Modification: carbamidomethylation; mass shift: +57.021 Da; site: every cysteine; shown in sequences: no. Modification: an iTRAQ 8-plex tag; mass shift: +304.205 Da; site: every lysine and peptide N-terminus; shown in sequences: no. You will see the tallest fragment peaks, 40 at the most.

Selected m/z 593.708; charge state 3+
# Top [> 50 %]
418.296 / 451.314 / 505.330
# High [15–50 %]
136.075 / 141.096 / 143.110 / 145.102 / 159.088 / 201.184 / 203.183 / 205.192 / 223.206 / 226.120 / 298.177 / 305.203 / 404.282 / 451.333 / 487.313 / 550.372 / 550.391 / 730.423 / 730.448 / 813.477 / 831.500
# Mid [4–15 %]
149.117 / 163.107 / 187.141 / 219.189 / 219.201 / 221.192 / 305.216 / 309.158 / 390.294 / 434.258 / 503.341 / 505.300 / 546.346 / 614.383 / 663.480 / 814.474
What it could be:
* LSPQTLTAIVK (very strong, 99%)
PTMs: only the fixed ones
Molecular formula: C67[13C]14H143N19[15N]2O22
Monoisotopic mass: 1778.1127 Da
Intensity explained: 52%
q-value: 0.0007
Observed mass: 1778.102 Da
Fragment ions:
- 451.31: y1+
- 505.33: b2+
- 418.30: b1+
- 550.39: y2+
- 487.31: b2-H2O+
- 813.48: b5-H2O+
- 730.45: b4+
- 831.50: b5+
- 226.12: int PQ
- 814.47: b5-NH3+
- 390.29: a1+
- 663.48: y3+
- 305.22: whole tag

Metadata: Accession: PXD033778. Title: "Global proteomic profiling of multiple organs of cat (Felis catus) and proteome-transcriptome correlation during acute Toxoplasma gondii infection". Sample: Felis catus. Experimental condition: time: 7 days post-infection. The digesting enzyme was trypsin. The instrument was TripleTOF 5600.